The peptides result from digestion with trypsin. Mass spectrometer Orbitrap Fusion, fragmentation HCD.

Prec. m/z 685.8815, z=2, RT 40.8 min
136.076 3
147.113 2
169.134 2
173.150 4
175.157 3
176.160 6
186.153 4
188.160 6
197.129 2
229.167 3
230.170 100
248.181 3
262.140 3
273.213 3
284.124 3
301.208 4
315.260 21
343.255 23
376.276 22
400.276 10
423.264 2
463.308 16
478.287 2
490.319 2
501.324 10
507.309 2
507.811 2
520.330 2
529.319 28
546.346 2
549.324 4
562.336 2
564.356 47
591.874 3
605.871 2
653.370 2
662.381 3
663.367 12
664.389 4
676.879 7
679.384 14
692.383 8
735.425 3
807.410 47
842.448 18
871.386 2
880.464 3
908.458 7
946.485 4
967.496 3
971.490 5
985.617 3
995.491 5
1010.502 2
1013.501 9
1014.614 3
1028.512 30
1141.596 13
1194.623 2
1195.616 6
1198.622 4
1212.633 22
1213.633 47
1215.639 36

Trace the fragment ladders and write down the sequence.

Since the precursor at m/z 685.8815 has charge 2+, its neutral mass is 1369.748 Da.

From the C-terminus, the y series, with water plus one proton (19.018) as its origin:
y1 376.276: +357.258 = K(+229.16)
y2 463.308: +87.032 = S
y3 564.356: +101.048 = T
y4 679.384: +115.028 = D
y5 842.448: +163.064 = Y
y6 971.490: +129.042 = E
y7 1028.512: +57.022 = G
Whole peptide (MH+) minus the last y ion: 342.24 = L/I with the terminal +229.16

b series, N-terminal residue first, counted from a proton (1.007):
b1 343.255: +342.248 = L/I with the terminal +229.16
b2 400.276: +57.021 = G
b3 529.319: +129.043 = E
b4 692.383: +163.064 = Y
b5 807.410: +115.027 = D
b6 908.458: +101.048 = T
b7 995.491: +87.033 = S
Gap between the last b ion and the whole peptide (MH+, less water): 357.25 = K(+229.16)

The sequence assigned to this spectrum is [TMT6plex]-LGEYDTSK[TMT6plex], and its computed mass is 1369.749 Da. These steps cannot tell L from I.

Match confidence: 0.99
Assignments:
* 136.076 = imm Y
* 230.170 = intact tag
* 315.260 = a1
* 343.255 = b1
* 376.276 = y1
* 400.276 = b2
* 463.308 = y2
* 501.324 = a3
* 529.319 = b3
* 546.346 = y3-H2O
* 564.356 = y3
* 664.389 = a4
* 676.879 = precursor-H2O 2+
* 679.384 = y4
* 692.383 = b4
* 807.410 = b5
* 842.448 = y5
* 880.464 = a6
* 908.458 = b6
* 967.496 = a7
* 971.490 = y6
* 995.491 = b7
* 1010.502 = y7-H2O
* 1028.512 = y7